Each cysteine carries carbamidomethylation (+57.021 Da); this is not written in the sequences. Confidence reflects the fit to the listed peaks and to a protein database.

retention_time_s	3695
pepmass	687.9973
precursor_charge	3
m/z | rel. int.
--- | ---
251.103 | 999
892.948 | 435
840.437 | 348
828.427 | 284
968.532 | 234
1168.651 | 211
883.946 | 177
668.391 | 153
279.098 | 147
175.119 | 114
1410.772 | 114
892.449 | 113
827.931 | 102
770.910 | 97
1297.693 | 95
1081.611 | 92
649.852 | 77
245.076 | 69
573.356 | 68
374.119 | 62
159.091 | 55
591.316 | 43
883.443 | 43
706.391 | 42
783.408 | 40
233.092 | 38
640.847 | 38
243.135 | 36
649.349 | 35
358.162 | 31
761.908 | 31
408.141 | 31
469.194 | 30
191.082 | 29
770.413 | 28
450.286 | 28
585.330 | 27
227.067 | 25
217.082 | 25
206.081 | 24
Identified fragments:
y(1) 175.119
internal-ES 217.082
internal-ED-18 227.067
internal-EI 243.135
internal-ED 245.076
a(2) 251.103
b(2) 279.098
internal-DEI 358.162
internal-EDE 374.119
b(3) 408.141
y(3) 450.286
y(11)(2+) 649.349
y(5) 668.391
y(13)(2+) 770.413
y(6) 783.408
y(14)(2+) 827.931
y(7) 840.437
y(15)-18(2+) 883.443
y(15)(2+) 892.449
y(8) 968.532
y(9) 1081.611
y(10) 1168.651
y(11) 1297.693
y(12) 1410.772
Match: DYEDEIESLKGDAFFKR
Match probability: 0.99
Also possible: none
Mods: none | Formula: C92H136N22O32 | Error: +0.5 ppm | Backbone bonds with an ion: 13 of 16 | Measured neutral mass: 2060.970 Da

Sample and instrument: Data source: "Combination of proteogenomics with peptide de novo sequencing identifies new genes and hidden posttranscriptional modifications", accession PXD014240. Sample organism: Sordaria macrospora. Recorded for this sample: strain: R19027 (wild type); genotype: wild type; genome: PRJNA391581; material: mycelium; time: 7 days; medium: BMM liquid medium; method: trypsin digestion, pH 8. The enzyme used for digestion was trypsin.